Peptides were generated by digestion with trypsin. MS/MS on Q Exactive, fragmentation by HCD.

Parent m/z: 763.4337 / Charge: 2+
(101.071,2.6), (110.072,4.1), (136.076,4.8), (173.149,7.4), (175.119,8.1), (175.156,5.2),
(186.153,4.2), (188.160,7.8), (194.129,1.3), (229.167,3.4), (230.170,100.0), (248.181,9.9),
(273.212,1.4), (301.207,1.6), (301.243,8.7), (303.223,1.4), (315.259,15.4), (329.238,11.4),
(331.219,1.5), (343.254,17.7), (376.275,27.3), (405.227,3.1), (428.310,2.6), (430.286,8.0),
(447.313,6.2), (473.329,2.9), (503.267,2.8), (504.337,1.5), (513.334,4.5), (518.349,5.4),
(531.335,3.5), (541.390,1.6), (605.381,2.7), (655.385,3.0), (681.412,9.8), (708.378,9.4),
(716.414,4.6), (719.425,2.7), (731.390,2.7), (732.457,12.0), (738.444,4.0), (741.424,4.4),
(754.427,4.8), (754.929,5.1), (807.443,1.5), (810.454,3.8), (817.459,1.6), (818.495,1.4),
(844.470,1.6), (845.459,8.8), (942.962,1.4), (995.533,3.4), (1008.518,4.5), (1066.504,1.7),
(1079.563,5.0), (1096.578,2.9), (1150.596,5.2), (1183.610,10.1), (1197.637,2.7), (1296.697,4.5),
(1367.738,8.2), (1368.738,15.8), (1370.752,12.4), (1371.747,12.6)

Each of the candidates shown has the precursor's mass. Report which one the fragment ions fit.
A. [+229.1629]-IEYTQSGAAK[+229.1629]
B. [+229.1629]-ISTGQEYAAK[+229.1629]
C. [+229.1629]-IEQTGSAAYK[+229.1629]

Choose B, [+229.1629]-ISTGQEYAAK[+229.1629].

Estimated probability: 0.99
Matched peaks: 376.275 is y(1), 447.313 is y(2), 518.349 is y(3), 681.412 is y(4), 810.454 is y(5), 995.533 is y(7), 1096.578 is y(8), 1183.610 is y(9), 343.254 is b(1), 430.286 is b(2), 531.335 is b(3), 716.414 is b(5), 845.459 is b(6), 1008.518 is b(7), 1079.563 is b(8), 1150.596 is b(9), 315.259 is a(1), 817.459 is a(6), 754.427 is p-H2O++, 101.071 is immonium Q, 136.076 is immonium Y, 230.170 is cleaved tag, 754.929 is p-H2O++ isotope